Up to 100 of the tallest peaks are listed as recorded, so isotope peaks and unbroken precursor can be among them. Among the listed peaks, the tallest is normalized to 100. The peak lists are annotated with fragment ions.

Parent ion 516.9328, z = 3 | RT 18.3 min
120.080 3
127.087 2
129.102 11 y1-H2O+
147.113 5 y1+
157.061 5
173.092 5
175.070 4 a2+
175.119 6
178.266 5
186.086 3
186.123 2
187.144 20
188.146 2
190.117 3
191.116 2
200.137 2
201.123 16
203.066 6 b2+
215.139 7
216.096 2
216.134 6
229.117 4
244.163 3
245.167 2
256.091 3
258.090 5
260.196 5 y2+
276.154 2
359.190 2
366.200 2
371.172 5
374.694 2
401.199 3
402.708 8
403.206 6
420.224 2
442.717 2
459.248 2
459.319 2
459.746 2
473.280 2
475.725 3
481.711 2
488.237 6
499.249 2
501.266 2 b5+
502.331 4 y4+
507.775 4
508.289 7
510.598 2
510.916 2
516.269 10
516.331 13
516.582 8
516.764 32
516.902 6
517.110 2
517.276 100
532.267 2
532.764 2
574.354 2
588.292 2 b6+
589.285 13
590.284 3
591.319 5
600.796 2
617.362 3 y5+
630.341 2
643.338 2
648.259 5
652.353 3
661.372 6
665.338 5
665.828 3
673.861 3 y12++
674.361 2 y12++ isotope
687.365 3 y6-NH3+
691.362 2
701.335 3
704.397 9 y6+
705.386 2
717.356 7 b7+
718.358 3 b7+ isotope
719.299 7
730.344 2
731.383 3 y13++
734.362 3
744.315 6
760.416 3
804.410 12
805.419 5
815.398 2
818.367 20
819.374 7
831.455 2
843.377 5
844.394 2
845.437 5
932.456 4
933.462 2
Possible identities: {"SDGKISEQSDAK[Carbamyl]LK": "about even, 40%"}
Precursor neutral mass: 1547.777 Da

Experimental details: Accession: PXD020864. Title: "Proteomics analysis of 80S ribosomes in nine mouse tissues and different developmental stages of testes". The material is from Mus musculus. 80S monosomes isolated; proteins extracted in urea buffer, trypsin digested, desalted on tC18 Sep-Pak; nanoLC (Easy-nLC 1200, PepMap C18 trap and 25 cm analytical column) coupled to Orbitrap Fusion Lumos. Experimental condition: material: kidney; time: adult; extract: 80S ribosome (monosome) proteins. The peptides come from proteins digested with trypsin. MS2 spectra: HCD, acquired on Orbitrap Fusion Lumos.